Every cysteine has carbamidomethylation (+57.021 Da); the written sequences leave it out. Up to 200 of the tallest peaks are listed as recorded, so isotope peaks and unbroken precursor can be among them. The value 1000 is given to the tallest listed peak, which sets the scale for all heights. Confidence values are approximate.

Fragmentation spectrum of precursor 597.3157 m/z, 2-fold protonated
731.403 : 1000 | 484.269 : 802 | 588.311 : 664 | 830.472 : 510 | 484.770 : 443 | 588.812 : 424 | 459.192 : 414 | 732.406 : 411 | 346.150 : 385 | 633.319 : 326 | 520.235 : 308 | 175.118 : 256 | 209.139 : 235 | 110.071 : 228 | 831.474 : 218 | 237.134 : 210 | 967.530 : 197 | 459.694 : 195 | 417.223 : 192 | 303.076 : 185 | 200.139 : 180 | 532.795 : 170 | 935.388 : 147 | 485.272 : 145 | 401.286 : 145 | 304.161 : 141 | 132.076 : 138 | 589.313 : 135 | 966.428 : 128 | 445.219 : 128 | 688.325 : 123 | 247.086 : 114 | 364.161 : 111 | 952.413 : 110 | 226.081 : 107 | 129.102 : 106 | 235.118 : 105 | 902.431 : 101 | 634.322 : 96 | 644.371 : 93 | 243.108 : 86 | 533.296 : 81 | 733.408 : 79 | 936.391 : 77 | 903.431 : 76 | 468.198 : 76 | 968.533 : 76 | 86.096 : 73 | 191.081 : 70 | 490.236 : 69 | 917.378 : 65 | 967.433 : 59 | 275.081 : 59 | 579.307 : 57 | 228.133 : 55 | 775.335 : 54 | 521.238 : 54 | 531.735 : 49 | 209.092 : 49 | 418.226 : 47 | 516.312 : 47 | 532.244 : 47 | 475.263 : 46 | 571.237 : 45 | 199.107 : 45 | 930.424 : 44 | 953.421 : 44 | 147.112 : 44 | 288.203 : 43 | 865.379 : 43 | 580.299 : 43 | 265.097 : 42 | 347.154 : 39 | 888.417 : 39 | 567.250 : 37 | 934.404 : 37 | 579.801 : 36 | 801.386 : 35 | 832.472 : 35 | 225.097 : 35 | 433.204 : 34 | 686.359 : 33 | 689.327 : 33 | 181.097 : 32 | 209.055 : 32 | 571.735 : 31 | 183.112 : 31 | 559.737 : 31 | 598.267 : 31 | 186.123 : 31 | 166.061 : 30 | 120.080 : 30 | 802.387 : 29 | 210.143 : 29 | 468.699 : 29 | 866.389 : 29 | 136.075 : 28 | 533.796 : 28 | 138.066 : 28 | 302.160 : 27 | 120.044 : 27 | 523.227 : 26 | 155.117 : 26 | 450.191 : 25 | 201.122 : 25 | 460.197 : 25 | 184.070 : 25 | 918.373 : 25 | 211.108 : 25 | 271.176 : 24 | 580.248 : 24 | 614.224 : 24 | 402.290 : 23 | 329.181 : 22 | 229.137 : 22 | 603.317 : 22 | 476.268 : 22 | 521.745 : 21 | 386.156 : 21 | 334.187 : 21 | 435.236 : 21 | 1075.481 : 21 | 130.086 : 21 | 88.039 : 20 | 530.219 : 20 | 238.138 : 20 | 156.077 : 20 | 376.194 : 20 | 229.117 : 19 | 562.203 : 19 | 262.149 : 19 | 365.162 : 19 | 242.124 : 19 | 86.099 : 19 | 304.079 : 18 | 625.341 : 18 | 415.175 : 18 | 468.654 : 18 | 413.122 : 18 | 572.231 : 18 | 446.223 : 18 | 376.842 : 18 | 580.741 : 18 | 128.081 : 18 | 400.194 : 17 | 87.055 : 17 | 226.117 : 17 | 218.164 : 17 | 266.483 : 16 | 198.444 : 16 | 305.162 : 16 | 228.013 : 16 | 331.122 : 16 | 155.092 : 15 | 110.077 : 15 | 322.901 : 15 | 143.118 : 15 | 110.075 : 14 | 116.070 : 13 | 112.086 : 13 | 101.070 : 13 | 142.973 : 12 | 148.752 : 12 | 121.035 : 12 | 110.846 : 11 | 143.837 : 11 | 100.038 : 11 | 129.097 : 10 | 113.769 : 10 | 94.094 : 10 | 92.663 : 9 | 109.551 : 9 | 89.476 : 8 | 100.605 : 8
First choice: EPHVSQDIIR (confidence 0.99)
Mods: none
Molecular formula: C51H84N16O17
Explained intensity: 56%
Bonds covered: 9 of 9
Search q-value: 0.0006
Order not fixed by the main ion series: none
Ions assigned:
731.403: y6
484.269: y8++
588.311: p-H2O++
830.472: y7
484.770: y8++ M+1
588.812: p-H2O++ M+1
732.406: y6 M+1
346.150: b3-H2O
175.118: y1
209.139: internal HV-CO
110.071: H immonium
831.474: y7 M+1
237.134: internal HV
967.530: y8
532.795: y9++
485.272: y8++ M+2
401.286: y3
589.313: p-H2O++ M+2
445.219: b4-H2O
364.161: b3
235.118: internal PH
644.371: y5
533.296: y9++ M+1
733.408: y6 M+2
968.533: y8 M+1
86.096: L/I immonium
775.335: b7-H2O
209.092: b2-H2O
516.312: y4
475.263: y8-H2O++
199.107: a2
288.203: y2
347.154: b3-H2O M+1
888.417: b8-H2O
832.472: y7 M+2
210.143: internal HV-CO M+1
533.796: y9++ M+2
201.122: internal DI-CO
271.176: y2-NH3
402.290: y3 M+1
334.187: internal PHV
88.039: D immonium
238.138: internal HV M+1
229.117: internal DI
365.162: b3 M+1
446.223: b4-H2O M+1
331.122: internal SQD
112.086: R-NH3 immonium
101.070: Q immonium
Another precursor seems to contribute: NLTDM[+15.9949]INNSR [z=2] - b2 228.133, y2 262.149, b3 329.181, y3 376.194, y4 490.236, y5 603.317, y7 865.379, y8 966.428

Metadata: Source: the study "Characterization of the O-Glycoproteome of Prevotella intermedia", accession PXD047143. The origin of the sample is Prevotella intermedia ATCC 25611 = DSM 20706. Sample details: strain: ATCC 25611. The protease used was trypsin. Mass spectrometer used: Orbitrap Fusion Lumos.